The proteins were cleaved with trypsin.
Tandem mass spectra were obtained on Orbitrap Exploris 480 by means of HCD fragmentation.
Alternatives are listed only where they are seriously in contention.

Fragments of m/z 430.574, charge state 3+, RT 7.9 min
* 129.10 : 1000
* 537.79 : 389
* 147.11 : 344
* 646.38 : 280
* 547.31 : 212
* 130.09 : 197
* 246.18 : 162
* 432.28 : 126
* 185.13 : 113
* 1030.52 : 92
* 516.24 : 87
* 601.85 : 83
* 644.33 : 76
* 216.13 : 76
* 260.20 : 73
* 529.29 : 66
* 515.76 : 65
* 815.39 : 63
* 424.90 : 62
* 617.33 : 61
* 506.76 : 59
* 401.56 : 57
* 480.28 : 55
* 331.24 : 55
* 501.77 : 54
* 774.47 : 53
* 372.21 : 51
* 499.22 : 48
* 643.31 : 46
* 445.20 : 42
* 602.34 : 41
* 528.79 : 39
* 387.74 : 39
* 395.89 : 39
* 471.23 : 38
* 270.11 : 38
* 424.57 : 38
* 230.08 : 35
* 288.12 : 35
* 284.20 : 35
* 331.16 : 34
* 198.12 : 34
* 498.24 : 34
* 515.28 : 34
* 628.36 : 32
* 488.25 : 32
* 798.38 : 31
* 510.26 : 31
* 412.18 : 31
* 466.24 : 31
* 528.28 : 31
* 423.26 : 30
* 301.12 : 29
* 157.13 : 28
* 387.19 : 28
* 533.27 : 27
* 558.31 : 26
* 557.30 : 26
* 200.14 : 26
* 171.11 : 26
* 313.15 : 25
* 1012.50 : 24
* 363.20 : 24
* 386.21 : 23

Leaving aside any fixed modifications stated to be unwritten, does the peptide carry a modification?
No.

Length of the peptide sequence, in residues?
It contains 12 residues.

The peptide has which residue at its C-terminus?
Lysine [K].

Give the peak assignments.
147.11 y1 +K
260.20 y2 +I
331.24 y3 +A
432.28 y4 +T
547.31 y5 +D
646.38 y6 +V
774.47 y7 +K
387.74 y7^2
423.26 y8^2 +A
480.28 y9^2 +N
537.79 y10^2 +D
601.85 y11^2 +K
401.56 y11^3
216.13 b2 +SK
331.16 b3 +D
445.20 b4 +N
516.24 b5 +A
644.33 b6 +K
372.21 b7^2 +V
1030.52 b10 +DTA
515.76 b10^2
129.10 y1-18
130.09 y1-17
628.36 y6-18
528.79 y10-18^2
529.29 y10-17^2
198.12 b2-18
313.15 b3-18
498.24 b5-18
499.22 b5-17
363.20 b7-18^2
471.23 b9-18^2
1012.50 b10-18
506.76 b10-18^2
488.25 a5
424.57 parent-18^3
424.90 parent-17^3
157.13 AI-28 internal
185.13 AI internal
200.14 AK internal
230.08 DN internal
270.11 DTA-18 internal
288.12 DTA internal
387.19 VDTA internal

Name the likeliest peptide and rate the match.
#1 SKDNAKVDTAIK [confident]